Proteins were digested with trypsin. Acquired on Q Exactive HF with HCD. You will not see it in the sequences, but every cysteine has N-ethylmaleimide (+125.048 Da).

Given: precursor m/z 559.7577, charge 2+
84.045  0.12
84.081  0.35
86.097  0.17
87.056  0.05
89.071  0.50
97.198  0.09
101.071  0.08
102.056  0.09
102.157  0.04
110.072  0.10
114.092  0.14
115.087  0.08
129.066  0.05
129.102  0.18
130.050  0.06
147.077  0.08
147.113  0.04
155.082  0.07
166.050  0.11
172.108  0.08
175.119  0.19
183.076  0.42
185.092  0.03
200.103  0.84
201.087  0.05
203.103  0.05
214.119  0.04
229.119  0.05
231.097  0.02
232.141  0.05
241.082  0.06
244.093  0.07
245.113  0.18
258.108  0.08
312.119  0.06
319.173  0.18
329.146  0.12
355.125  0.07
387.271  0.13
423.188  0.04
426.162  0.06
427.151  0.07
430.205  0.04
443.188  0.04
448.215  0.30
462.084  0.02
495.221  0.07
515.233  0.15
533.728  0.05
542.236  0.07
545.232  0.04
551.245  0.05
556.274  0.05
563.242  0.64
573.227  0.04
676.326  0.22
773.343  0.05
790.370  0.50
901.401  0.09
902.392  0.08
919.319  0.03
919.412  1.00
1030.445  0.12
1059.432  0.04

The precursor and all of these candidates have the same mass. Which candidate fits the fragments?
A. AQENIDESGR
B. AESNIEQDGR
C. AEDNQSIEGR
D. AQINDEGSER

Best fit: A
b and y ions that find a matching peak: 12 for A, 3 for B, 3 for C and 4 for D.

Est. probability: 0.99
Fragment ions: 84.045 (immonium E-H2O) | 86.097 (immonium L/I) | 87.056 (immonium N) | 101.071 (immonium Q) | 102.056 (immonium E) | 172.108 (a2) | 175.119 (y1) | 183.076 (b2-NH3) | 200.103 (b2) | 229.119 (int ID) | 232.141 (y2) | 244.093 (int EN) | 258.108 (int QE) | 312.119 (b3-NH3) | 319.173 (y3) | 329.146 (b3) | 426.162 (b4-NH3) | 430.205 (y4-H2O) | 443.188 (b4) | 448.215 (y4) | 515.233 (y9-H2O++) | 545.232 (y5-H2O) | 551.245 (prec-NH3++) | 556.274 (b5) | 563.242 (y5) | 676.326 (y6) | 773.343 (y7-NH3) | 790.370 (y7) | 901.401 (y8-H2O) | 902.392 (y8-NH3) | 919.412 (y8) | 1030.445 (y9-NH3)